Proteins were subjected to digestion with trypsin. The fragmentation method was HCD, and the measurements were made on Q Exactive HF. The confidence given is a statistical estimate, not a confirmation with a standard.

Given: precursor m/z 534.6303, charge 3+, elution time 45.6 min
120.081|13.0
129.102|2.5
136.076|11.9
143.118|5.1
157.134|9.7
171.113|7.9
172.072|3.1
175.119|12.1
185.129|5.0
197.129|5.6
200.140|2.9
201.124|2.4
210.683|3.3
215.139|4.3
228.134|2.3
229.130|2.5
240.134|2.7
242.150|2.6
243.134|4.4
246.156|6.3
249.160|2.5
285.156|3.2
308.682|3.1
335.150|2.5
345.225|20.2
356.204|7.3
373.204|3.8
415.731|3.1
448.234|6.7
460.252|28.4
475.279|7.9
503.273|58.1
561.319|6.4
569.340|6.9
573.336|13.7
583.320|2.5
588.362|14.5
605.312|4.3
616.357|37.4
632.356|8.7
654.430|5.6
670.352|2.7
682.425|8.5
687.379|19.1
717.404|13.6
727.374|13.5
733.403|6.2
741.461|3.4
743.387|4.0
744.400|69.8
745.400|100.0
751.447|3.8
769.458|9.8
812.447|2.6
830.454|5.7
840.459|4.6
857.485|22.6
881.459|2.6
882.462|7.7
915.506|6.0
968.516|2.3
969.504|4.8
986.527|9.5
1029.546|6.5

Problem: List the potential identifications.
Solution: RGAAFIELGNLDVAR (confidence 99%)

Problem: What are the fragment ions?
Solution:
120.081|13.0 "imm(F)"
129.102|2.5 "n/a"
136.076|11.9 "n/a"
143.118|5.1 "int. LG-CO"
157.134|9.7 "n/a"
171.113|7.9 "int. LG"
172.072|3.1 "int. GN"
175.119|12.1 "y1"
185.129|5.0 "n/a"
197.129|5.6 "n/a"
200.140|2.9 "int. NL-CO"
201.124|2.4 "n/a"
210.683|3.3 "n/a"
215.139|4.3 "n/a"
228.134|2.3 "int. NL"
229.130|2.5 "y2-NH3"
240.134|2.7 "n/a"
242.150|2.6 "n/a"
243.134|4.4 "b5-H2O²⁺"
246.156|6.3 "y2"
249.160|2.5 "n/a"
285.156|3.2 "int. LGN"
308.682|3.1 "b6²⁺"
335.150|2.5 "n/a"
345.225|20.2 "y3"
356.204|7.3 "b4"
373.204|3.8 "b7²⁺"
415.731|3.1 "n/a"
448.234|6.7 "n/a"
460.252|28.4 "y4"
475.279|7.9 "a5"
503.273|58.1 "b5"
561.319|6.4 "n/a"
569.340|6.9 "n/a"
573.336|13.7 "y5"
583.320|2.5 "n/a"
588.362|14.5 "a6"
605.312|4.3 "n/a"
616.357|37.4 "b6"
632.356|8.7 "n/a"
654.430|5.6 "n/a"
670.352|2.7 "y6-NH3"
682.425|8.5 "n/a"
687.379|19.1 "y6"
717.404|13.6 "a7"
727.374|13.5 "y7-NH3"
733.403|6.2 "n/a"
741.461|3.4 "n/a"
743.387|4.0 "n/a"
744.400|69.8 "y7"
745.400|100.0 "b7"
751.447|3.8 "n/a"
769.458|9.8 "n/a"
812.447|2.6 "n/a"
830.454|5.7 "n/a"
840.459|4.6 "n/a"
857.485|22.6 "y8"
881.459|2.6 "n/a"
882.462|7.7 "n/a"
915.506|6.0 "b9"
968.516|2.3 "y9-H2O"
969.504|4.8 "y9-NH3"
986.527|9.5 "y9"
1029.546|6.5 "b10"
Likely also present: LREIGISPTALLC[Carbamidomethyl]R [z=3] - y2 = 335.150; y3 = 448.234; y4 = 561.319; b5 = 569.340; y5 = 632.356; b6 = 682.425; y6 = 733.403; b7 = 769.458; y7 = 830.454